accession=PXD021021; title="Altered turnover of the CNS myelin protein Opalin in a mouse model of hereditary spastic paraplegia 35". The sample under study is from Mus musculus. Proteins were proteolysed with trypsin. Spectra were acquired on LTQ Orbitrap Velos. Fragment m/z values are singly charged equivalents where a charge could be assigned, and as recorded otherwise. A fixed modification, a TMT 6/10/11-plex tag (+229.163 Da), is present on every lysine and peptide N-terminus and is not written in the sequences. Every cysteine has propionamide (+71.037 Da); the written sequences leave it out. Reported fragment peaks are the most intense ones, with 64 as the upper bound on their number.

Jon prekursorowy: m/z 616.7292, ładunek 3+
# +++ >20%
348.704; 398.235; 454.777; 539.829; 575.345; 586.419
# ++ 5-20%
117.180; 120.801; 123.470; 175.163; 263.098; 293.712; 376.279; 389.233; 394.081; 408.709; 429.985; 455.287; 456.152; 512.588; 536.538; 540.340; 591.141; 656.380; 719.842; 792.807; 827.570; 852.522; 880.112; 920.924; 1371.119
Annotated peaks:
376.28 → y1
586.42 → y3
293.71 → y3++
827.57 → y6
348.70 → b4++
398.24 → b5++
454.78 → b6++
539.83 → b8++
575.35 → b9++
389.23 → b5-H2O++
Peptide call: IDHTVLLGALPLK
Estimated confidence: almost certain, 99%
Competing matches: nothing close
Modified residues: only the fixed ones
Formula: C81[13C]8H152N18[15N]2O21
Intensity explained: 59%
Bond coverage: 8 of 12
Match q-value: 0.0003
Protein: Phosphatidylglycerophosphatase and protein-tyrosine phosphatase 1 (Ptpmt1, Q66GT5)
Residues: 41-53
Taxon: Mus musculus
Measured neutral mass: 1847.166 Da
Order not fixed by the main ion series: I1-T4, P11-L12